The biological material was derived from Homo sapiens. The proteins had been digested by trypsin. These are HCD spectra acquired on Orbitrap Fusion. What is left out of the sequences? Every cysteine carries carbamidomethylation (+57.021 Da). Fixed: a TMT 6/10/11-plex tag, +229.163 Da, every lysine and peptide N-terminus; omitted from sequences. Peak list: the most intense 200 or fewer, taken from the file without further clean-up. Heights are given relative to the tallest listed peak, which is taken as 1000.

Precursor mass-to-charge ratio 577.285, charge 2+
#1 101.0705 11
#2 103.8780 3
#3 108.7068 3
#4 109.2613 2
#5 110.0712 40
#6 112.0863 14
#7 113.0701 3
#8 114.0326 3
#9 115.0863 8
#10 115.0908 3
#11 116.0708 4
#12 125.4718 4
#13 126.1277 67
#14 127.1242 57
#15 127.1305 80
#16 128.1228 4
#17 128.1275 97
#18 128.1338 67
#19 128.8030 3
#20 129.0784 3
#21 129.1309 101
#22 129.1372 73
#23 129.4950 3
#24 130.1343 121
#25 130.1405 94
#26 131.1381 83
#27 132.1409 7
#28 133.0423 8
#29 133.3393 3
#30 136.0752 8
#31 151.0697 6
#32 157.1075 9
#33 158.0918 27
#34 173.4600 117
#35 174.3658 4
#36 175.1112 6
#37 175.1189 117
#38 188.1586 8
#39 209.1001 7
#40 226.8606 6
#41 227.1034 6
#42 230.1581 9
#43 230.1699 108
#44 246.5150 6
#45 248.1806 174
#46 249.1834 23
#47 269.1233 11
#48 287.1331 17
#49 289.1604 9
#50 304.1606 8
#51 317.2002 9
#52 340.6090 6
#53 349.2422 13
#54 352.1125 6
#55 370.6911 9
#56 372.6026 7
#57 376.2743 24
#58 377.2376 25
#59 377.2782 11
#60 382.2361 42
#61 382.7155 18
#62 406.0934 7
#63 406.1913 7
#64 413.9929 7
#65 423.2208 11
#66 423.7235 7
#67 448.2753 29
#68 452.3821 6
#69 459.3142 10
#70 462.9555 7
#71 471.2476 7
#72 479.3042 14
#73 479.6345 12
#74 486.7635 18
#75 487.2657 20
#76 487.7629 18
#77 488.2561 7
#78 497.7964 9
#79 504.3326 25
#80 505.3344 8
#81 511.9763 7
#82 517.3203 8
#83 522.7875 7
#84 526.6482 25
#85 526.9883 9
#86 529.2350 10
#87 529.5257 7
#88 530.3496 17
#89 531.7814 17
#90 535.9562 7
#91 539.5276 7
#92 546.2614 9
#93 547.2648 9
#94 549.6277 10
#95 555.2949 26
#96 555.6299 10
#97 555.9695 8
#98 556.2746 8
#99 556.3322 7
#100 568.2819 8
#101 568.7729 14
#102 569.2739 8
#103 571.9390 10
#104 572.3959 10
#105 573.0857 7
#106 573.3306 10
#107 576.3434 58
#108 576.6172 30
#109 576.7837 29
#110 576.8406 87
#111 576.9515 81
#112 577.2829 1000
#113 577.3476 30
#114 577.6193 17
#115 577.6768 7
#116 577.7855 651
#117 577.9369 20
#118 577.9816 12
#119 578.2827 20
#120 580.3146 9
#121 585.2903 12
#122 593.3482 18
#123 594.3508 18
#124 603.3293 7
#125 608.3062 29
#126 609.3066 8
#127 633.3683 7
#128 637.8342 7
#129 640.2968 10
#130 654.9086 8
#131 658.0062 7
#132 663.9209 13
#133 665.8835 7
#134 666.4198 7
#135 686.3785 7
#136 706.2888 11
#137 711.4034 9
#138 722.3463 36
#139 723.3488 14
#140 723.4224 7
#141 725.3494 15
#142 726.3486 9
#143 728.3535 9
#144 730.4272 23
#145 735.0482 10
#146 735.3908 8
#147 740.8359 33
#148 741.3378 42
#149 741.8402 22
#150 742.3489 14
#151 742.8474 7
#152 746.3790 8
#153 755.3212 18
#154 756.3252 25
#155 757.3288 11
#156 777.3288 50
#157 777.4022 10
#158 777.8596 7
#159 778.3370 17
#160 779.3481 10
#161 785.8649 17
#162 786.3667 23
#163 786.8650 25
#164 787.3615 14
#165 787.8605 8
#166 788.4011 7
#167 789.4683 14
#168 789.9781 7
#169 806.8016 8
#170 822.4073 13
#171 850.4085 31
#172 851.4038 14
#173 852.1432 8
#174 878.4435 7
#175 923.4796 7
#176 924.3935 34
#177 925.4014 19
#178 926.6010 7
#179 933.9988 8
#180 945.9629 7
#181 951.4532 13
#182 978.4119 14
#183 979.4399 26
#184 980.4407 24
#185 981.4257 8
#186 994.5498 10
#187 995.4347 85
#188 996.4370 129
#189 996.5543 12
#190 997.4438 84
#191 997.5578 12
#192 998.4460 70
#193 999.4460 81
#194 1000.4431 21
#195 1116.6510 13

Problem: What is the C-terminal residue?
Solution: Arginine, written R.

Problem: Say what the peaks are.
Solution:
y1: 175.1189
y2: 304.1606
y4: 546.2614
y5: 706.2888
y6: 777.3288
b1: 377.2376
b2: 448.2753
b3: 608.3062
b4: 722.3463
b5: 850.4085
b6: 979.4399
y1-H2O: 157.1075
y1-NH3: 158.0918
y2-NH3: 287.1331
y4-NH3: 529.2350
a1: 349.2422
a3: 580.3146
a5: 822.4073
a6: 951.4532
p-H2O++: 568.2819
p-NH3++: 568.7729
p++: 577.2829
immonium Q: 101.0705
immonium R-NH3: 112.0863
immonium C(cam): 133.0423
whole tag: 230.1699
reporter: 126.1277
reporter: 127.1242
reporter: 127.1305
reporter: 128.1228
reporter: 128.1275
reporter: 128.1338
reporter: 129.1309
reporter: 129.1372
reporter: 130.1343
reporter: 130.1405
reporter: 131.1381
reporter isotope: 132.1409
p-NH3++ isotope: 569.2739
b3 isotope: 609.3066
b4 isotope: 723.3488
y6 isotope: 778.3370
b6 isotope: 980.4407

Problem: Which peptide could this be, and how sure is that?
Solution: FACNQER
Confidence: confident
Runners-up: none in contention

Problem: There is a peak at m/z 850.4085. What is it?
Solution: At m/z 850.4085: b5, corresponding to the first 5 residues (FACNQ), charge 1+.

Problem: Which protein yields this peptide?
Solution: Probable E3 ubiquitin-protein ligase HECTD4 (HECTD4, Q9Y4D8), residues 3914 to 3920.

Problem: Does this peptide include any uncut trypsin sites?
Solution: None.

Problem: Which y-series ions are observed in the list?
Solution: y1, y2, y4, y5 and y6.